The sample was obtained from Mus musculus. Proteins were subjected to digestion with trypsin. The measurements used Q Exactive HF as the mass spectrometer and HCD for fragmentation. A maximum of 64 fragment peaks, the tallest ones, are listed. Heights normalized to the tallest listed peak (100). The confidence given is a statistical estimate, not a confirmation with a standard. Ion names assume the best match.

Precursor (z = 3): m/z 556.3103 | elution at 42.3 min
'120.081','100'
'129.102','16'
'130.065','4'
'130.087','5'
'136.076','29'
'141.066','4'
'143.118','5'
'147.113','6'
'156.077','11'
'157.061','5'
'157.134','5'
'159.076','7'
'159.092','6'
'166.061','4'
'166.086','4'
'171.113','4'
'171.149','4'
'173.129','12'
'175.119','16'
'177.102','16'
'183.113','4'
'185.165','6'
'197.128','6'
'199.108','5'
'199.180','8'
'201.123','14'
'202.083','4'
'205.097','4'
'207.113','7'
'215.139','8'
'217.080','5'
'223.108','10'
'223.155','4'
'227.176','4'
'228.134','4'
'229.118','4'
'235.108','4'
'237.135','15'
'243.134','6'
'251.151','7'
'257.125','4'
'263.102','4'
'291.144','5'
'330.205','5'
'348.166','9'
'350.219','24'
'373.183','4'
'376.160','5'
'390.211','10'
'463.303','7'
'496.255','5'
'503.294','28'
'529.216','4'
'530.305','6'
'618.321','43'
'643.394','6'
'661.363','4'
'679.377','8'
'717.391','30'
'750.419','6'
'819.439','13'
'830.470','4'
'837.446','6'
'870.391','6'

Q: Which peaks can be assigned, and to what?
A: 618.321 is y5; 717.391 is y6; 503.294 is y4; 350.219 is b3; 175.119 is y1; 237.135 is b2; 819.439 is b8-H2O; 390.211 is y3; 679.377 is b6; 463.303 is b4; 750.419 is b7; 837.446 is b8; 830.470 is y7; 661.363 is b6-H2O; 373.183 is y3-NH3

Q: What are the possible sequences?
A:
1. VHLISEASLVDLNTR (firm, 99%)

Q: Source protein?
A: Mitochondrial amidoxime reducing component 2 (Mtarc2, Q922Q1), residues 214 to 228.

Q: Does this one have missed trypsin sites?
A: Count: 0.

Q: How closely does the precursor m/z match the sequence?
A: +2.4 ppm, based on a calculated m/z of 556.3089.